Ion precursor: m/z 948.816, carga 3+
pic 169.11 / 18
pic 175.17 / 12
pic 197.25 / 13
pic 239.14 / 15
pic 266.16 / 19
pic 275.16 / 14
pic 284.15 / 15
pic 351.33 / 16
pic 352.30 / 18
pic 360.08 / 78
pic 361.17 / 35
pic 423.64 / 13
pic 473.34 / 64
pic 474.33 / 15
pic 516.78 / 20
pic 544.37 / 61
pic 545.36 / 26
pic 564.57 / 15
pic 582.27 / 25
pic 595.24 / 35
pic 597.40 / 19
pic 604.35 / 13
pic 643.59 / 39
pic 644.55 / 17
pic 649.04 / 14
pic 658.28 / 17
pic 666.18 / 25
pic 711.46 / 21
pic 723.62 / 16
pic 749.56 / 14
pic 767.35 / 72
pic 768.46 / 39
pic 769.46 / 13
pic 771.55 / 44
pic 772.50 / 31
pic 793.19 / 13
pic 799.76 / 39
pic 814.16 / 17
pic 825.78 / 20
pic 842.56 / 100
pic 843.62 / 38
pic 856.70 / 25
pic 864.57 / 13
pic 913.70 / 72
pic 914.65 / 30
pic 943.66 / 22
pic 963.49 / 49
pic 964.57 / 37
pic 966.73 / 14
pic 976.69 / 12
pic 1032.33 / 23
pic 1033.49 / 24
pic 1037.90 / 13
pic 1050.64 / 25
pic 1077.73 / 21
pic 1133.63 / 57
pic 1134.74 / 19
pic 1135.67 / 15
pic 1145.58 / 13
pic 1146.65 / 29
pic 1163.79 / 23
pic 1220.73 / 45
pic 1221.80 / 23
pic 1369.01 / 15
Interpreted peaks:
y1: 175.17
b2: 239.14
b3: 352.30
y4: 360.08
y5: 473.34
y5 isotope: 474.33
y6: 544.37
y6 isotope: 545.36
b11++: 582.27
b5: 595.24
y7: 643.59
y7 isotope: 644.55
b6 or b13-H2O++: 666.18
b7: 767.35
b7 isotope: 768.46
y8: 771.55
y9: 842.56
y9 isotope: 843.62
b16++: 856.70
b8: 864.57
y10: 913.70
y10 isotope: 914.65
b9: 963.49
b9 isotope: 964.57
b18++: 966.73
b10-NH3: 1033.49
b20++: 1037.90
b10: 1050.64
y12: 1133.63
y12 isotope: 1134.74
b11-H2O: 1145.58
b11-NH3: 1146.65
b11: 1163.79
y13 or b12: 1220.73
Rank 1: THLQDATPVSLGQEFSGYAAQVALGGAR
Chance of being right: 0.99
Modifications: none
Elemental formula: C124H194N36O41
Matched intensity: 69%
Bonds covered: 17 of 27
Taxon: Methylorubrum extorquens
Neutral mass: 2843.426 Da

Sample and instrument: The specimen is from Methylorubrum extorquens PA1. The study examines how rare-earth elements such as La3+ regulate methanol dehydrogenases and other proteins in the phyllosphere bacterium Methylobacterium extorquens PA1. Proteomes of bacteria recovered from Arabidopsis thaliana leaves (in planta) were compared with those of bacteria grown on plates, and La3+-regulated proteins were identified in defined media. Sample details: strain: PA1; material: bacterial cells. Proteins were cut into peptides with trypsin. Run on Orbitrap Fusion, fragmented with HCD. The fragment scans are low resolution (about ±0.5 m/z).